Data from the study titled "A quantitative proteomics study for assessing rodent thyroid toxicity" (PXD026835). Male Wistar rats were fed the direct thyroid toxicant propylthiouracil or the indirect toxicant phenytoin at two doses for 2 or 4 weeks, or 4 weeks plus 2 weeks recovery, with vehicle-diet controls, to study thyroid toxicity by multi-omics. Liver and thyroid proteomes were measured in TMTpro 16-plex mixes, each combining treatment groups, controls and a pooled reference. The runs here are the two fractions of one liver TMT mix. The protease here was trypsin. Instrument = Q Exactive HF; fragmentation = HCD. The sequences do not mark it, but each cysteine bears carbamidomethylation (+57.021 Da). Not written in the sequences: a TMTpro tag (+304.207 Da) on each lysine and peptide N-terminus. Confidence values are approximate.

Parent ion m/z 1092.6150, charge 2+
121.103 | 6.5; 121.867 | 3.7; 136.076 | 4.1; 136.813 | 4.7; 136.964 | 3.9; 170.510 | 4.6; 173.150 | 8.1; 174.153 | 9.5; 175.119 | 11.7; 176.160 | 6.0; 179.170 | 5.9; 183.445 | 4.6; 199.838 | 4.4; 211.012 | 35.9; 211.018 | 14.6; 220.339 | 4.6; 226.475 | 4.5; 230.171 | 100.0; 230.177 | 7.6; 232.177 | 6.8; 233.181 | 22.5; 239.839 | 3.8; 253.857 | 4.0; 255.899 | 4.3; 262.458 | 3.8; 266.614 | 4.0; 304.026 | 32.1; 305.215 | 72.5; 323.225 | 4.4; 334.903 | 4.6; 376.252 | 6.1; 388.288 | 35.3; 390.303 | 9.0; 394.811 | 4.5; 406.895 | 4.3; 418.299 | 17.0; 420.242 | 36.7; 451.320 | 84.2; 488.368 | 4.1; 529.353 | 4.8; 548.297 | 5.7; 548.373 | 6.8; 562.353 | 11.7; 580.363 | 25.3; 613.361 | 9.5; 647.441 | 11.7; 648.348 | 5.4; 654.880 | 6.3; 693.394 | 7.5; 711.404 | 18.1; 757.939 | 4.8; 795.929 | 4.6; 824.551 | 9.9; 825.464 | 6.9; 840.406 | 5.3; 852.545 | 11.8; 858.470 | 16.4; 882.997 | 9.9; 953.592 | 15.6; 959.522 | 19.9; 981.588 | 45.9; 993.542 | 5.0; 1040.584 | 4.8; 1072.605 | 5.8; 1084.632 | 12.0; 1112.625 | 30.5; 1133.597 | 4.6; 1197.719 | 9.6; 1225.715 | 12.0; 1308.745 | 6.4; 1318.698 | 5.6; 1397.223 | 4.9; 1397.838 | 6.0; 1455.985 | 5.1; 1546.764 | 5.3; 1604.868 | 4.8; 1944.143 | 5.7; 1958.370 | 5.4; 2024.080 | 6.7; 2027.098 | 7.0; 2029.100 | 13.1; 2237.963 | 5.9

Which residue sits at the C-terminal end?
Lysine [K].

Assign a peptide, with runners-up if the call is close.
DKEMLTFMEK [almost certain]

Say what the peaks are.
* 451.320 = y1+
* 305.215 = cleaved tag
* 981.588 = b3+
* 420.242 = b1+
* 1112.625 = b4+
* 580.363 = y2+
* 959.522 = y5+
* 711.404 = y3+
* 858.470 = y4+
* 953.592 = a3+
* 1225.715 = b5+
* 1084.632 = a4+
* 852.545 = b2+
* 562.353 = y2-H2O+
* 882.997 = y9++
* 824.551 = a2+
* 1197.719 = a5+
* 613.361 = b5++
* 693.394 = y3-H2O+
* 1308.745 = b6-H2O+
* 654.880 = b6-H2O++
* 1072.605 = y6+
* 1604.868 = b8+

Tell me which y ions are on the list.
y1, y2, y3, y4, y5, y6 and y9.

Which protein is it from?
Cytochrome P450 2C7 (Cyp2c7, P05179), residues 191 to 200 (other genes whose proteins hold it: 5).